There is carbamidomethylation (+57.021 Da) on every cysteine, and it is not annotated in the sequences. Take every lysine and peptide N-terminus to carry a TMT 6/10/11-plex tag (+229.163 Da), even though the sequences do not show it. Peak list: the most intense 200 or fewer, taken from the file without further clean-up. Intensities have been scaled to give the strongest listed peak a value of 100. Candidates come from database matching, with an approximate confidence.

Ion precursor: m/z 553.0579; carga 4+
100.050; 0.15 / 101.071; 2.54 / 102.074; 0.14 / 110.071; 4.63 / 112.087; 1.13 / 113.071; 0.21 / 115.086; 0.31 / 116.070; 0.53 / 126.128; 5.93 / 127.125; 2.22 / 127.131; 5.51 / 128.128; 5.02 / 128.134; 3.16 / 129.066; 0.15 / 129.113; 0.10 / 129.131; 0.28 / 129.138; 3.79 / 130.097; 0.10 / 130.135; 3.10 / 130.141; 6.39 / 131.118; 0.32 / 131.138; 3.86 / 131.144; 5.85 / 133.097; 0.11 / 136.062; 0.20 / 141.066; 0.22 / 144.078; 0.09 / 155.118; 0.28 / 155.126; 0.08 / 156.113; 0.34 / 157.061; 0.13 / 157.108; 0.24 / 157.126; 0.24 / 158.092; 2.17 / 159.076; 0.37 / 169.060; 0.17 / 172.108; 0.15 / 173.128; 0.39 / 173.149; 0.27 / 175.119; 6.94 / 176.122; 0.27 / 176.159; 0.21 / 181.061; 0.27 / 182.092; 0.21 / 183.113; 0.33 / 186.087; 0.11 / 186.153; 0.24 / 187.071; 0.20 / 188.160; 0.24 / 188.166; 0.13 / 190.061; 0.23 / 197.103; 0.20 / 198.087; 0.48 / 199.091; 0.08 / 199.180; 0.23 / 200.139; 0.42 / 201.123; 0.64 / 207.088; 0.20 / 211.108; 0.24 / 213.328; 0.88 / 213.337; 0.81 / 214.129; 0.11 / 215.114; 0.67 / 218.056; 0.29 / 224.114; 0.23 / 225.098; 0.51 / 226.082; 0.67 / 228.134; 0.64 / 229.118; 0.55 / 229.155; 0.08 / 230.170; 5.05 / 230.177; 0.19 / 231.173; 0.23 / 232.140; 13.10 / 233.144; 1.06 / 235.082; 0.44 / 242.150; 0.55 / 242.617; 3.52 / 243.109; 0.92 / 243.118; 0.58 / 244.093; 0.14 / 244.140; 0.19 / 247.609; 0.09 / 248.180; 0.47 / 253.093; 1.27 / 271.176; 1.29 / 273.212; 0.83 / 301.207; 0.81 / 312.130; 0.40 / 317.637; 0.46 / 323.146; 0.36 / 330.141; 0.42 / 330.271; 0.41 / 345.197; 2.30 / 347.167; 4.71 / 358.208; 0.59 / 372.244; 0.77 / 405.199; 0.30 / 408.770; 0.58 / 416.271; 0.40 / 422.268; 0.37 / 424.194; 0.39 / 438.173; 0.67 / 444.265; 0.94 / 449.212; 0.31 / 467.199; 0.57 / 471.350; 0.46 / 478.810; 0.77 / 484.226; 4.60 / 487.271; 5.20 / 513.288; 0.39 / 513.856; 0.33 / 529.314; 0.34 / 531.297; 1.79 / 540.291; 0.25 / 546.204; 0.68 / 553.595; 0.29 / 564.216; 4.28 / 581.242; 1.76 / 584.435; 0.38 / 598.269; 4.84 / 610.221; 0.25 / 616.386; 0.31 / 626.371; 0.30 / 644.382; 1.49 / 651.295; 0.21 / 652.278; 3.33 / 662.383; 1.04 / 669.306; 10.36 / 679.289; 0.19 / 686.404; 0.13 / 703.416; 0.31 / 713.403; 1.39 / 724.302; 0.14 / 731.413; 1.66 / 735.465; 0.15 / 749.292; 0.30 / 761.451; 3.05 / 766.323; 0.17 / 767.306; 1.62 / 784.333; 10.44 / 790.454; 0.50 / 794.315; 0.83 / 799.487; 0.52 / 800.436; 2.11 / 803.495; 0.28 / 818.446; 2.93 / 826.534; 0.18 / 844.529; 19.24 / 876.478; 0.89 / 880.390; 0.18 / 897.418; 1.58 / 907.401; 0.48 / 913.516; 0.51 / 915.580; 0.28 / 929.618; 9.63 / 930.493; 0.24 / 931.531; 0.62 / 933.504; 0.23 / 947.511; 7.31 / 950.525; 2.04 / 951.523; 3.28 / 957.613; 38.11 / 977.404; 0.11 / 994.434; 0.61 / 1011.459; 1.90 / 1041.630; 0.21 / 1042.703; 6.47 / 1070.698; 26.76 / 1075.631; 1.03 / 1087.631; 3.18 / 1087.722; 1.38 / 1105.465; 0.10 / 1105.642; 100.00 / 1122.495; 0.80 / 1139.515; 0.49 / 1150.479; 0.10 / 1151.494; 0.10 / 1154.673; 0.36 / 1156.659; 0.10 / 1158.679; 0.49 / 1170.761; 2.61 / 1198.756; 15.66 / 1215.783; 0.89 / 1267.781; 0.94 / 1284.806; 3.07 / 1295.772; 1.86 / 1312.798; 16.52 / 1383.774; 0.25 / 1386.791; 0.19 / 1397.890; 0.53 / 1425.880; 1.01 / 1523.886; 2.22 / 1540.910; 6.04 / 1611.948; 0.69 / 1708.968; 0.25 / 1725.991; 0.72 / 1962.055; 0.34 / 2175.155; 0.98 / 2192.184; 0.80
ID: AADKLIQNLDANHDGR (high)
Formula: C88[13C]8H159N27[15N]2O30 | Theoretical neutral mass: 2208.2017 Da | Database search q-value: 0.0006 | Source protein: Protein S100-A16 (S100A16, Q96FQ6) | Position in protein: 58-73 | Taxon: Homo sapiens | Observed mass: 2208.202 Da | Residues whose order the peaks leave open: none
Annotated peaks:
101.071 → Q immonium
102.074 → Q immonium iso1
110.071 → H immonium
112.087 → R-NH3 immonium
126.128 → reporter ion
127.125 → reporter ion
127.131 → reporter ion
128.128 → reporter ion
128.134 → reporter ion
129.113 → R immonium
129.131 → reporter ion
129.138 → reporter ion
130.135 → reporter ion
130.141 → reporter ion
131.138 → reporter ion
131.144 → reporter ion
157.108 → y_1-H2O
158.092 → y_1-NH3
159.076 → int AD-CO
175.119 → y_1
176.122 → y_1 iso1
186.087 → int AN
187.071 → int AD
200.139 → int NL-CO
201.123 → int LD-CO
214.129 → y_2-H2O
215.114 → y_2-NH3
225.098 → int HD-CO
228.134 → int NL
229.118 → int LD
230.170 → intact tag
231.173 → intact tag iso1
232.140 → y_2
233.144 → y_2 iso1
242.150 → int IQ
242.617 → y_4^2
243.109 → int QN
243.118 → y_4^2 iso1
253.093 → int HD
273.212 → a_1
301.207 → b_1
323.146 → int ANH
330.141 → y_3-NH3
347.167 → y_3
372.244 → b_2
438.173 → int DANH
449.212 → y_8^2
467.199 → y_4-NH3
471.350 → int KL
484.226 → y_4
487.271 → b_3
581.242 → y_5-NH3
584.435 → int KLI
598.269 → y_5
651.295 → y_6-H2O
652.278 → y_6-NH3
669.306 → y_6
766.323 → y_7-H2O
767.306 → y_7-NH3
784.333 → y_7
844.529 → b_4
880.390 → y_8-NH3
897.418 → y_8
929.618 → a_5
957.613 → b_5
994.434 → y_9-NH3
1011.459 → y_9
1042.703 → a_6
1070.698 → b_6
1122.495 → y_10-NH3
1139.515 → y_10
1170.761 → a_7
1198.756 → b_7
1284.806 → a_8
1295.772 → b_8-NH3
1312.798 → b_8
1397.890 → a_9
1425.880 → b_9
1523.886 → b_10-NH3
1540.910 → b_10
1611.948 → b_11
1708.968 → b_12-NH3
1725.991 → b_12

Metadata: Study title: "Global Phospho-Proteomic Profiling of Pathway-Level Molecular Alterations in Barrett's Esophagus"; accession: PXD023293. The biological source of the sample is Homo sapiens. Experimental condition: material: esophageal biopsy; multiplexed: Barrett's esophagus, paired adjacent normal and non-Barrett's control biopsies. Digested with trypsin. The mass spectrometer was Q Exactive HF-X. Multiply charged fragments may be listed at their singly charged m/z, since the data were charge-deconvoluted.